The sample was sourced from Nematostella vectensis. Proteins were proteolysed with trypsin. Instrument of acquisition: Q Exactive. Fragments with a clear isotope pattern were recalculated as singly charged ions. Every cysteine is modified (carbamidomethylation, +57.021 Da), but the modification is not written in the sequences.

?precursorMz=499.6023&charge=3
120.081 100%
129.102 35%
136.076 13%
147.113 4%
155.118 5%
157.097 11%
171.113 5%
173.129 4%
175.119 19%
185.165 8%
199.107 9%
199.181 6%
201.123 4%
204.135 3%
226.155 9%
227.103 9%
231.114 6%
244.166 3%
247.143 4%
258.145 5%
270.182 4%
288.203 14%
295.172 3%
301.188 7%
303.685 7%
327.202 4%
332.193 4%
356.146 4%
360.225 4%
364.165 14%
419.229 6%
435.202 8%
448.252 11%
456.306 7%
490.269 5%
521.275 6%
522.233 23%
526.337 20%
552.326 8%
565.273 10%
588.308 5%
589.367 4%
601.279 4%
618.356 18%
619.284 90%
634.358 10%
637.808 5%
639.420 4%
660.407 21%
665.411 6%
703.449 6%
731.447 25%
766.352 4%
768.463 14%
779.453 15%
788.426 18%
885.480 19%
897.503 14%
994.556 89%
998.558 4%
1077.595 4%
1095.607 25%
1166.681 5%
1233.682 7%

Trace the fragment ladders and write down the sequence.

Precursor m/z = 499.6023, charge = 3+, neutral mass = 1495.785 Da.

Reading from the C-terminal end, the y series starts at water plus a proton (19.018):
y1 147.113: +128.095 = K
y2 204.135: +57.022 = G
y3 364.165: +160.030 = C(+57.02)
y4 435.202: +71.037 = A
y5 522.233: +87.031 = S
y6 619.284: +97.051 = P
y7 766.352: +147.068 = F
Subtracting the last y ion from MH+: 730.44 = a gap, not read here

Reading from the N-terminal end, the b series starts at a proton (1.007):
b(n) 589.367: +588.360 = a gap, not read here
b(n) 660.407: +71.040 = A
b(n) 731.447: +71.040 = A

These steps get as far as [588.360]AAFPSACGK, leaving the gaps open.

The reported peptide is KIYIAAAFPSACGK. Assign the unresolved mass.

The gap of 588.360 is KIYIA, calculated 588.364.
The peptide's calculated mass is 1495.786 Da.

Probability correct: 99%
Peak labels:
| m/z | ion |
|---|---|
| 147.113 | y1+ |
| 204.135 | y2+ |
| 364.165 | y3+ |
| 435.202 | y4+ |
| 522.233 | y5+ |
| 619.284 | y6+ |
| 766.352 | y7+ |
| 589.367 | b5+ |
| 660.407 | b6+ |
| 731.447 | b7+ |
| 129.102 | y1-H2O+ |
| 601.279 | y6-H2O+ |
| 703.449 | a7+ |
| 327.202 | internal-IAAA |
| 419.229 | internal-YIAA |
| 120.081 | Imm-F |
| 136.076 | Imm-Y |